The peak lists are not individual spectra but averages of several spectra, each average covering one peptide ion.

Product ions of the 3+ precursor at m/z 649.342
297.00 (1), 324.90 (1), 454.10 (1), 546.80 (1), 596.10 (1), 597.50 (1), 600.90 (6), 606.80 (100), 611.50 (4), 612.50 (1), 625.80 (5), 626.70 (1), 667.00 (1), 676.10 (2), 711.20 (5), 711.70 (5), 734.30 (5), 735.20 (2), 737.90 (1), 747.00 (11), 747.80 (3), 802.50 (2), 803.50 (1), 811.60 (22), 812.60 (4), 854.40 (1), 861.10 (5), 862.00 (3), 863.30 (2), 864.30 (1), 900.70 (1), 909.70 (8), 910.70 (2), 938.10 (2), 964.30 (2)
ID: AGPVEAAEEKTEFDVILK
Match probability: 0.99
PTMs: none | Bonds covered: 4 of 17
Assignments: 606.80 [b12^2+], 711.20 [y12^2+], 734.30 [y6], 735.20 [y6 isotope], 747.00 [y13^2+], 802.50 [y14-H2O^2+], 811.60 [y14^2+]

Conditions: Species of origin: Escherichia coli. Precursors were fragmented using CID. Expect fragment mass errors of up to 0.5 m/z.